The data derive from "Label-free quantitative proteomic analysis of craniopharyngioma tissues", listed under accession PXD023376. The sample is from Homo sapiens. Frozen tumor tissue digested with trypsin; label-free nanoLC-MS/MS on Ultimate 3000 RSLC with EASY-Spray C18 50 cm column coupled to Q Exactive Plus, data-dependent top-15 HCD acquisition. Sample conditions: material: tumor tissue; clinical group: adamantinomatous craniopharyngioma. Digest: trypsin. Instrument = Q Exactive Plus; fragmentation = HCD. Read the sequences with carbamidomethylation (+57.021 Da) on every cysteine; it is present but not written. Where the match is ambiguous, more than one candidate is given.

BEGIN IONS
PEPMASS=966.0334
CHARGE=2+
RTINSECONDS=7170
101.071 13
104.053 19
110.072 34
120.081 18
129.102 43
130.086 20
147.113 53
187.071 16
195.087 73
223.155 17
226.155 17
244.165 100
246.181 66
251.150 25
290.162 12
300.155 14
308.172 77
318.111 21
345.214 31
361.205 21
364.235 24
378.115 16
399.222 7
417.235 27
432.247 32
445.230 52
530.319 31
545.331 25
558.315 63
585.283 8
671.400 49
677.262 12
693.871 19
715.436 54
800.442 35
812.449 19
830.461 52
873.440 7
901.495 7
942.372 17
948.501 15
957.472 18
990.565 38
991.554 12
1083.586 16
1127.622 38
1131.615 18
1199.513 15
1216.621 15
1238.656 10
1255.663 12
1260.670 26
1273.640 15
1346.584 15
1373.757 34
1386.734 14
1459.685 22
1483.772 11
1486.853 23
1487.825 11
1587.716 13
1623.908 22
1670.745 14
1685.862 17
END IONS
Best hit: GHLHLLETSIDGILADVK, 99%
Monoisotopic mass: 1930.0524 Da
Intensity explained: 69%
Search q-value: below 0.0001
Protein: Laminin subunit gamma-2 (LAMC2, Q13753)
Position in protein: 1154-1171
Observed mass: 1930.052 Da
Residues the ladder does not order: G1-H2, S9-I10
Interpreted peaks: 308.172 b3, 195.087 b2, 246.181 y2, 558.315 b5, 715.436 y7, 147.113 y1, 830.461 y8, 445.230 b4, 671.400 b6, 129.102 y1-H2O, 800.442 b7, 110.072 imm. H, 1373.757 y13, 432.247 y4, 530.319 a5, 417.235 a4, 1260.670 y12, 251.150 internal-HL, 545.331 y5, 364.235 internal-LHL, 1486.853 y14, 1623.908 y15, 361.205 y3, 130.086 y1-NH3, 812.449 y15(2+), 693.871 b13(2+), 1131.615 y11, 1685.862 b16, 223.155 internal-HL-CO, 1083.586 b10-H2O, 187.071 internal-AD, 1216.621 b11, 1273.640 b12, 300.155 internal-LAD, 1386.734 b13, 290.162 b3-H2O, 901.495 b8, 399.222 internal-IDGI